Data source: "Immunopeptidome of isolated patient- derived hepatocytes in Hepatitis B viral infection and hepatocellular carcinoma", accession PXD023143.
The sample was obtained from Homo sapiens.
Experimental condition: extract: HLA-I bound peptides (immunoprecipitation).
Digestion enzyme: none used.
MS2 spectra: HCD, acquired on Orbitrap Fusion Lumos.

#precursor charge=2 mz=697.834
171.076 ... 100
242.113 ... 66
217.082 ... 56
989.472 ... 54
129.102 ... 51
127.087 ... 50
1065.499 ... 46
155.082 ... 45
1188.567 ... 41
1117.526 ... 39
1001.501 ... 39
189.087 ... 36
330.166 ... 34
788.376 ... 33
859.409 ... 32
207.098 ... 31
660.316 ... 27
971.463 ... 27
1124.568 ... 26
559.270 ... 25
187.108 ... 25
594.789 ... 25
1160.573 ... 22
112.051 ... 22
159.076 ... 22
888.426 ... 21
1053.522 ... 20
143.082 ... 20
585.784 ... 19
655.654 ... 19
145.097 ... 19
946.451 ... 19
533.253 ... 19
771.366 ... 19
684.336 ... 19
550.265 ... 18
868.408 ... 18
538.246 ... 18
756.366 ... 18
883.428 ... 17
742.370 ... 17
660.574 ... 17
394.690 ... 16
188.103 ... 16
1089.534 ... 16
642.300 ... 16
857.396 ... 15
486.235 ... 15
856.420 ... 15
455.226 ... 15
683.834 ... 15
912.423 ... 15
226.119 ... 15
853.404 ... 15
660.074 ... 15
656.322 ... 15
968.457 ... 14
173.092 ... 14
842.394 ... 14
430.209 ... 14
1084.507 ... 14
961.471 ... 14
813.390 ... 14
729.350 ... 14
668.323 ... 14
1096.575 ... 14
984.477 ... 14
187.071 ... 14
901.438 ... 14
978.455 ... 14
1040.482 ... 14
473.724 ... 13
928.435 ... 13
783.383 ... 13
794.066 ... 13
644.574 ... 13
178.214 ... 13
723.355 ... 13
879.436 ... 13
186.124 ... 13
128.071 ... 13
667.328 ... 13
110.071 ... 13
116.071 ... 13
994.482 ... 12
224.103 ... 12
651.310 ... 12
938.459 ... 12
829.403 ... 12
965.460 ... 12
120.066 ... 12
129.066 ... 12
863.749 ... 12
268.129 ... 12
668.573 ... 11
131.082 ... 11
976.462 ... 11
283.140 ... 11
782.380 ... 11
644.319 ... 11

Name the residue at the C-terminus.
Residue: threonine (T).

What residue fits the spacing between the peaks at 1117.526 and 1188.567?
The difference is 71.041, which corresponds to alanine (A), residue mass 71.037.

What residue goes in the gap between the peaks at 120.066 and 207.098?
The distance between the peaks is 87.032, which fits the residue mass of serine (S), 87.032.

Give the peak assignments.
b2	217.082
b9	989.472
y10	1065.499
b11	1188.567
b10	1117.526
y10-CH4SO	1001.501
a2	189.087
b3	330.166
y2	207.098
internal-PSRM[Oxidation]AT	660.316
b9-H2O	971.463
b11-CH4SO	1124.568
b10^2	559.270
b11^2	594.789
y11-H2O	1160.573
b8	888.426
b11-H2O^2	585.784
y10^2	533.253
b10-H2O^2	550.265
a10	1089.534
b9-H2O^2	486.235
a9	961.471
y1	120.066

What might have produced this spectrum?
TDLPSRM[Oxidation]ATQAST
Chance of being right: 99%

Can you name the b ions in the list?
b2, b3, b8, b9, b10 and b11.

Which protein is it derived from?
NAD(P) transhydrogenase, mitochondrial (NNT, Q13423), residues 374 to 386.